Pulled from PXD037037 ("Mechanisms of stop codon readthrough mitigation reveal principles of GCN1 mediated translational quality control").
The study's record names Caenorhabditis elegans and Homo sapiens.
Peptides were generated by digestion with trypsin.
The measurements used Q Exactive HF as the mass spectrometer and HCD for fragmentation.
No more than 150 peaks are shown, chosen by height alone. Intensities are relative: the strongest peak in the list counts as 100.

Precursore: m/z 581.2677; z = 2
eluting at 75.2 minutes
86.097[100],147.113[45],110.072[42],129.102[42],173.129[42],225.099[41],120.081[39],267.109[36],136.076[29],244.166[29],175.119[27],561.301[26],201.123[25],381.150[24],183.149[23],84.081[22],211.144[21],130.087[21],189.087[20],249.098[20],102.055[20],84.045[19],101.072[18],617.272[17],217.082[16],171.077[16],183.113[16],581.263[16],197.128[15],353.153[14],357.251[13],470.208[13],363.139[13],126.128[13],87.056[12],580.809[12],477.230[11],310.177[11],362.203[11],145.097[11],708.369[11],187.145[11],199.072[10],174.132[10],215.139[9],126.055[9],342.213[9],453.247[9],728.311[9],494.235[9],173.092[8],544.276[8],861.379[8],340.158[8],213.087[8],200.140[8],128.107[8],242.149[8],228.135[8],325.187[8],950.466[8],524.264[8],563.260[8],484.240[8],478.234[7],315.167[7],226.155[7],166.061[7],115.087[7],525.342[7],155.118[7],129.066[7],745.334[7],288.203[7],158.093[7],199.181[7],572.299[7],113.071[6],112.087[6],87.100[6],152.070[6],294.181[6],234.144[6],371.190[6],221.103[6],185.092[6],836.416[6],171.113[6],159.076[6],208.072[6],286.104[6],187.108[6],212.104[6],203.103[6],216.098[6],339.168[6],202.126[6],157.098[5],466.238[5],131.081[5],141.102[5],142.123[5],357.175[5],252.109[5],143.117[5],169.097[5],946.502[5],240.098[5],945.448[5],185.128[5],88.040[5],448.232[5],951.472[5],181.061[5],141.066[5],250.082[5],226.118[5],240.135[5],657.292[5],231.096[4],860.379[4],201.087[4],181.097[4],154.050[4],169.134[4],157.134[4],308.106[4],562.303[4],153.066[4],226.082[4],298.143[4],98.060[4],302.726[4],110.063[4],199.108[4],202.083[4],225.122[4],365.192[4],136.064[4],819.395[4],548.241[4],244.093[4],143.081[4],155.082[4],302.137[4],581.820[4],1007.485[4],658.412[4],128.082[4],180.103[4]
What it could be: {"ESSLQFC[Carbamidomethyl]YK": "near certain, 99%"}
Elemental formula: C51H76N12O17S
Monoisotopic mass: 1160.5172 Da
Precursor mass error: +3.1 ppm
Matched intensity: 30%
Bonds covered: 6 of 8
Assigned peaks:
imm. E-H2O	84.045
imm. K-NH3	84.081
imm. L/I	86.097
imm. L/I isotope	87.100
imm. Q	101.072
a1	102.055
imm. F	120.081
y1-H2O	129.102
y1-NH3	130.087
imm. Y	136.076
y1	147.113
a2	189.087
b2-H2O	199.072
b2	217.082
b3-H2O	286.104
y2	310.177
y3	470.208
parent^2	581.263
y4	617.272
y5-NH3	728.311
y5	745.334
y7	945.448